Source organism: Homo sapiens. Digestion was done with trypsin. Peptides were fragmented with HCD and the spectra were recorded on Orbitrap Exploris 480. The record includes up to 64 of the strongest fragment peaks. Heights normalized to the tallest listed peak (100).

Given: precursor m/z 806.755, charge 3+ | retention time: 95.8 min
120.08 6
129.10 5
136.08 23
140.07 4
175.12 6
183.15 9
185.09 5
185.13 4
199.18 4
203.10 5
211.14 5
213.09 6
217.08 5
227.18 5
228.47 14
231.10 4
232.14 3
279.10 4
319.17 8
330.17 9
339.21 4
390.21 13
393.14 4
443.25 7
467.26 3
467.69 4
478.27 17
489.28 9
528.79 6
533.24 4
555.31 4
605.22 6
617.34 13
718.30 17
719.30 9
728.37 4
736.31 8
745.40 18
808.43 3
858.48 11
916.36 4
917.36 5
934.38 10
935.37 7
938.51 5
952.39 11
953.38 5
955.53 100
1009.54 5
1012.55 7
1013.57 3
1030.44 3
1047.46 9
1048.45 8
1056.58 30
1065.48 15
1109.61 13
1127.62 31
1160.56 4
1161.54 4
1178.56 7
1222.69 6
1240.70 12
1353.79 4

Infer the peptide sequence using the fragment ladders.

Neutral precursor mass: 2417.243 Da, from m/z 806.755 at charge 3+.

The y ladder begins at 19.018 (water plus a proton) and is read from the C-terminus:
y1 175.12: +156.10 = R
y2 232.14: +57.02 = G
y3 319.17: +87.03 = S
y4 390.21: +71.04 = A
y5 489.28: +99.07 = V
y6 617.34: +128.06 = Q
y7 745.40: +128.06 = Q
y8 858.48: +113.08 = L/I
y9 955.53: +97.05 = P
y10 1056.58: +101.05 = T
y11 1127.62: +71.04 = A
y12 1240.70: +113.08 = L/I
y13 1353.79: +113.09 = L/I
From the last y ion to the whole peptide (MH+): 1064.46 = residues not identified by this step

b-ion series, N-terminus onward, starting at 1.007 (a proton):
b2 231.10: +230.09 = a gap that may be E + T, or M + V (this step gives no order)
b? 736.31: +505.21 = residues not identified by this step
b? 952.39: +216.08 = a gap that may be C + L/I, or D + T, or E + S (this step gives no order)
b? 1065.48: +113.09 = L/I
b? 1178.56: +113.08 = L/I

Combined: <230.09><505.21><216.08>LLLATPLQQVASGR. These steps give only the mass of each gap. I and L are not distinguished.

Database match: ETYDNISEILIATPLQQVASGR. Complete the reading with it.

230.09: ET, 230.090 by calculation
505.21: YDNI, 505.217 by calculation
216.08: SE, 216.075 by calculation
Whole peptide: calculated 2417.244 Da, measured 2417.243.

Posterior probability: 0.99
Peaks accounted for: immonium Y at 136.08; y1+ at 175.12; int. PL-CO at 183.15; int. IA at 185.13; int. IL-CO at 199.18; a2+ at 203.10; int. PL at 211.14; b2-H2O+ at 213.09; int. SE at 217.08; int. IL at 227.18; b2+ at 231.10; y2+ at 232.14; int. YD at 279.10; y3+ at 319.17; int. ISE at 330.17; y4+ at 390.21; int. YDN at 393.14; int. ISEI at 443.25; int. PLQQ at 467.26; y9++ at 478.27; y5+ at 489.28; y10++ at 528.79; b5-H2O+ at 605.22; y6+ at 617.34; b6-H2O+ at 718.30; y7-NH3+ at 728.37; b6+ at 736.31; y7+ at 745.40; y8+ at 858.48; b8-H2O+ at 934.38; b8-NH3+ at 935.37; y9-NH3+ at 938.51; b8+ at 952.39; y9+ at 955.53; b9-H2O+ at 1047.46; b9-NH3+ at 1048.45; y10+ at 1056.58; b9+ at 1065.48; y11-H2O+ at 1109.61; y11+ at 1127.62; b10-H2O+ at 1160.56; b10-NH3+ at 1161.54; b10+ at 1178.56; y12-H2O+ at 1222.69; y12+ at 1240.70; y13+ at 1353.79